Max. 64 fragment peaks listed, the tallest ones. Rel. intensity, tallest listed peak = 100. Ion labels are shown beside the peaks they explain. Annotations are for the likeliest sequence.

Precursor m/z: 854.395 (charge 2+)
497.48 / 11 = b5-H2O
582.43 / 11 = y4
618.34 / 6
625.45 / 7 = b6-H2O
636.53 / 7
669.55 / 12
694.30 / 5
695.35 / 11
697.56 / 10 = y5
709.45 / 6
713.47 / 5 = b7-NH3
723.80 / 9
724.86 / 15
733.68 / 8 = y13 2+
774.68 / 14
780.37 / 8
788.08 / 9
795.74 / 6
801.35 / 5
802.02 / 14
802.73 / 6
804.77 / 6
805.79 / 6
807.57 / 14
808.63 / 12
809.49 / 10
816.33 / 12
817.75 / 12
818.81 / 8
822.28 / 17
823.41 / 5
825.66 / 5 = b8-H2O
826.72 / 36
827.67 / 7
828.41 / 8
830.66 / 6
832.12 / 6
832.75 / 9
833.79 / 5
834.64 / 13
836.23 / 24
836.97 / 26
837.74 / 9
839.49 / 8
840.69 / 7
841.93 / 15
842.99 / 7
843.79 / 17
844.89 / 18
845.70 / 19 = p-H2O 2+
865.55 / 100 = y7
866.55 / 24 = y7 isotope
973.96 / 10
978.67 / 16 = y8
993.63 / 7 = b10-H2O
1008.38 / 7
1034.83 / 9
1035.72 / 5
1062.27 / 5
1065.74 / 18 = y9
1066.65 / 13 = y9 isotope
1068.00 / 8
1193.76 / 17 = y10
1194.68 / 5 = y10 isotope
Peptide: ELSNAQSLPADYEDR
Conf.: high
Mods: none | Cleavages seen: 7 of 14 | Measured neutral mass: 1706.775 Da | Order not fixed by the main ion series: E1-L2, S3-A5, P9-A10, Y12-R15

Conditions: Source organism: Selaginella moellendorffii. The protease used was trypsin. MS/MS acquired on Orbitrap Fusion Lumos. Expect fragment mass errors of up to 0.5 m/z.